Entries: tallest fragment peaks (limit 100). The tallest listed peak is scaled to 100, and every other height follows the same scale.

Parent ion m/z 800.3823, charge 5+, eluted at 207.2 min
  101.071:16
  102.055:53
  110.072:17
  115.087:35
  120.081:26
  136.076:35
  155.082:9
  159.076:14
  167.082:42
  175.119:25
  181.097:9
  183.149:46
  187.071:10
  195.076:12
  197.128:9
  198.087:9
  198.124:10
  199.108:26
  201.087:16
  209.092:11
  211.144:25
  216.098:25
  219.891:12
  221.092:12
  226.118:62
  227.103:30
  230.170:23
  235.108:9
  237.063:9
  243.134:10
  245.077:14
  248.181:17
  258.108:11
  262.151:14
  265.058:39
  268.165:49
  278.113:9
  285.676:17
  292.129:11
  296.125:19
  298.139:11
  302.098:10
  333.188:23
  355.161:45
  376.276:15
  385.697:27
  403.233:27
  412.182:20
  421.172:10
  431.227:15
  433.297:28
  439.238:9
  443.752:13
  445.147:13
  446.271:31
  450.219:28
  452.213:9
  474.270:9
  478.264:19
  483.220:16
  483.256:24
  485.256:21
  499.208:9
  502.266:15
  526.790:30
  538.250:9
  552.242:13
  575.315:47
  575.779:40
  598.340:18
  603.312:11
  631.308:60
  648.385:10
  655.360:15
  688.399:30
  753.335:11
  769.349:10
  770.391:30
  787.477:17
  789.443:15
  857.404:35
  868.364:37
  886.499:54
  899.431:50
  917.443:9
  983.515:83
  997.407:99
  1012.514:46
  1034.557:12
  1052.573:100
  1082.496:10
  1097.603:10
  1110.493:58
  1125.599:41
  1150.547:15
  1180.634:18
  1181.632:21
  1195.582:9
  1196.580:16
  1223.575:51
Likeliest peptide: [+229.1629]-EGS[+79.9663]LGDELLPLGYAEPEPQEGASAGAPS[+79.9663]PTLELASR 0.99
Formula: C164[13C]4H268N41[15N]O66P2
Error: +6.6 ppm
Intensity explained: 73%
Cleavages seen: 14 of 35
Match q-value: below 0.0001
Protein: BTB/POZ domain-containing protein KCTD12 (Kctd12, Q6WVG3)
Species: Mus musculus
Observed mass: 3996.875 Da
Peak labels:
175.119 y1+
262.151 y2+
333.188 y3+
446.271 y4+
575.315 y5+
688.399 y6+
789.443 y7+
886.499 y8+
443.752 y8++
1150.547 y10+
575.779 y10++
753.335 b5+
868.364 b6+
997.407 b7+
1110.493 b8+
1223.575 b9+
478.264 y9-H3PO4++
1052.573 y10-H3PO4+
526.790 y10-H3PO4++
1180.634 y12-H3PO4+
485.256 b3-H3PO4+
598.340 b4-H3PO4+
655.360 b5-H3PO4+
770.391 b6-H3PO4+
899.431 b7-H3PO4+
1012.514 b8-H3PO4+
1125.599 b9-H3PO4+
1082.496 a8+
1195.582 a9+
159.076 int AS
181.097 int PT-H2O
183.149 int LP-CO
187.071 int EG
198.087 int GAS-H2O
198.124 int PQ-CO
199.108 int PT
201.087 int AE
209.092 int EP-H2O
211.144 int LP
216.098 int GAS
221.092 int GY
226.118 int PQ
227.103 int EP
235.108 int YA
237.063 int PS[+79.9663]-CO
243.134 int EL
245.077 int DE
258.108 int QE
265.058 int PS[+79.9663]
268.165 int PLG
292.129 int GYA
298.139 int AEP
302.098 int GDE
355.161 int EPQ
412.182 int PQEG
421.172 int GYAE
431.227 int PLGY
452.213 int PEPQ
483.220 int PQEGA
502.266 int PLGYA
631.308 int PLGYAE
101.071 Q immonium
102.055 E immonium
136.076 Y immonium
230.170 whole tag
1181.632 y12-H3PO4+ 13C

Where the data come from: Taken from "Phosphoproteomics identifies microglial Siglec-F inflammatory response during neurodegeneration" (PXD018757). Sample origin: Mus musculus. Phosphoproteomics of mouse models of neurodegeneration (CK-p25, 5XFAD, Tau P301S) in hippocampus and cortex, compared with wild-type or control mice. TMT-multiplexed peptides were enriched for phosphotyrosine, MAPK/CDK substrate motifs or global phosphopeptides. Cleavage enzyme: trypsin. Ions fragmented via HCD.